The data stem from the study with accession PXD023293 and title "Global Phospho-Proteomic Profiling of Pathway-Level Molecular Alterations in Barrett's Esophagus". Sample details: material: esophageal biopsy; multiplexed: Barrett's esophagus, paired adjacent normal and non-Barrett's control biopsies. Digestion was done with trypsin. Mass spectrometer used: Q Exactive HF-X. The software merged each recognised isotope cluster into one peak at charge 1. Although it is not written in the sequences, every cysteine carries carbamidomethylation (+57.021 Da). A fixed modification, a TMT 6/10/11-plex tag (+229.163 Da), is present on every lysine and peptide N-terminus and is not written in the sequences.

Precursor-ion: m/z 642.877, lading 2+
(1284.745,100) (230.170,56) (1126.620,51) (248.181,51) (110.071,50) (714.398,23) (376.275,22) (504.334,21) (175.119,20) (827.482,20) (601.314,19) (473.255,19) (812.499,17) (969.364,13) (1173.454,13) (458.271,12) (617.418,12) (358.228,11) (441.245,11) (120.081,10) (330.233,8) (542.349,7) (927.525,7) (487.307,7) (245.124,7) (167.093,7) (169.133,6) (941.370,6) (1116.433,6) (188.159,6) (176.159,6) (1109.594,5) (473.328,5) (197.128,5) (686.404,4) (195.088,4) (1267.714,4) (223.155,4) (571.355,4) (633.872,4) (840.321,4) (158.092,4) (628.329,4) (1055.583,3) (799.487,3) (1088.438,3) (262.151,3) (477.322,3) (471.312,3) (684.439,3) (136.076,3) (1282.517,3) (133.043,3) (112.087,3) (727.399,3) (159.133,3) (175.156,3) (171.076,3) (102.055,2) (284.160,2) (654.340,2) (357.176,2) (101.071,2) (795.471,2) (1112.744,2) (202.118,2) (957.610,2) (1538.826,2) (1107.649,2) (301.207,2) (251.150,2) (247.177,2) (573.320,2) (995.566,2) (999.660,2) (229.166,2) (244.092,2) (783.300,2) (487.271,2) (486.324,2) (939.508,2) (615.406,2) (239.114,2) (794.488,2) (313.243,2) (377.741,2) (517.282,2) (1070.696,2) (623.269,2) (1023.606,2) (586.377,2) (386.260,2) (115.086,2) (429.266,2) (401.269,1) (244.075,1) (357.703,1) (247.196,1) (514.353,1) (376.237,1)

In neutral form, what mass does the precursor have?
Take the m/z, subtract 1.00728, multiply what remains by 2, and you get 1283.739 Da.

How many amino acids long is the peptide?
It contains 9 residues.

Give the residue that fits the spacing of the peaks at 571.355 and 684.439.
Measured gap 113.084 versus residue mass 113.084: a match to leucine or isoleucine (L/I).

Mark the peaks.
175.12 y1+ +R | 262.15 y2+ +S | 458.27 y4+ +PV | 571.36 y5+ +L | 684.44 y6+ +L | 812.50 y7+ +Q | 927.53 y8+ +D | 358.23 b1+ +Q | 473.26 b2+ +D | 601.31 b3+ +Q | 714.40 b4+ +L | 827.48 b5+ +L | 1023.61 b7+ +PV | 158.09 y1-NH3+ | 245.12 y2-NH3+ | 441.25 y4-NH3+ | 794.49 y7-H2O+ | 795.47 y7-NH3+ | 330.23 a1+ | 573.32 a3+ | 686.40 a4+ | 799.49 a5+ | 633.87 prec-H2O++ | 1284.75 prec+ | 284.16 int PVS | 357.18 int DQL | 101.07 Q immonium | 112.09 R-NH3 immonium | 230.17 intact tag

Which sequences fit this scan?
* QDQLLPVSR: 0.99

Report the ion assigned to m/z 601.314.
The identity of the m/z 601.314 peak is b3+: the first 3 residues (QDQ), charge 1+.

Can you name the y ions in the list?
y1, y2, y4, y5, y6, y7 and y8.